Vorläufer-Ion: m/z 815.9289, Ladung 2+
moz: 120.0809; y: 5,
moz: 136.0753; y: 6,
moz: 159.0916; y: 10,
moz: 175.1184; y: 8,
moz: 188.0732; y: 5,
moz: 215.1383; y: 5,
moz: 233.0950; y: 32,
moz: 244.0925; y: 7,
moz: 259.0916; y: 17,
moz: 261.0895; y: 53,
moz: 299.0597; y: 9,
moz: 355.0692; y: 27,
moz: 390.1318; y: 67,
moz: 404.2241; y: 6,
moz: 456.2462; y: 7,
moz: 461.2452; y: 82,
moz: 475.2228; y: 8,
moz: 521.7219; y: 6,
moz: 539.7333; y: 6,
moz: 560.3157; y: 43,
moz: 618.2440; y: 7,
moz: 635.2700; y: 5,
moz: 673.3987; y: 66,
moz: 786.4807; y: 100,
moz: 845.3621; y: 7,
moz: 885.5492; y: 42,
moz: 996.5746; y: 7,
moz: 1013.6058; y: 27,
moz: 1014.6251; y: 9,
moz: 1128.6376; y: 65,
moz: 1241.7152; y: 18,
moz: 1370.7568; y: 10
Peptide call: MEEIDQVILVGGATR (near certain)
Formula: C69H119N19O24S
Monoisotopic mass: 1629.8396 Da
Mass error: +2.2 ppm
Bond coverage: 11 of 14
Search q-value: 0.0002
Stretches of unproven order: M1-E2, G12-T14
What each peak is:
moz: 120.0809; y: 5; ann: unassigned,
moz: 136.0753; y: 6; ann: unassigned,
moz: 159.0916; y: 10; ann: unassigned,
moz: 175.1184; y: 8; ann: y1,
moz: 188.0732; y: 5; ann: unassigned,
moz: 215.1383; y: 5; ann: unassigned,
moz: 233.0950; y: 32; ann: a2,
moz: 244.0925; y: 7; ann: int DQ,
moz: 259.0916; y: 17; ann: int EE,
moz: 261.0895; y: 53; ann: b2,
moz: 299.0597; y: 9; ann: unassigned,
moz: 355.0692; y: 27; ann: unassigned,
moz: 390.1318; y: 67; ann: b3,
moz: 404.2241; y: 6; ann: y4,
moz: 456.2462; y: 7; ann: int IDQV,
moz: 461.2452; y: 82; ann: y5,
moz: 475.2228; y: 8; ann: unassigned,
moz: 521.7219; y: 6; ann: unassigned,
moz: 539.7333; y: 6; ann: unassigned,
moz: 560.3157; y: 43; ann: y6,
moz: 618.2440; y: 7; ann: b5,
moz: 635.2700; y: 5; ann: unassigned,
moz: 673.3987; y: 66; ann: y7,
moz: 786.4807; y: 100; ann: y8,
moz: 845.3621; y: 7; ann: b7,
moz: 885.5492; y: 42; ann: y9,
moz: 996.5746; y: 7; ann: y10-NH3,
moz: 1013.6058; y: 27; ann: y10,
moz: 1014.6251; y: 9; ann: unassigned,
moz: 1128.6376; y: 65; ann: y11,
moz: 1241.7152; y: 18; ann: y12,
moz: 1370.7568; y: 10; ann: y13

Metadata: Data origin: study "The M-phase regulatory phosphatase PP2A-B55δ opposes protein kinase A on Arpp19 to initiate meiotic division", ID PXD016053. Species sampled: Xenopus laevis. Protease used: trypsin. Acquisition instrument: Q Exactive Plus.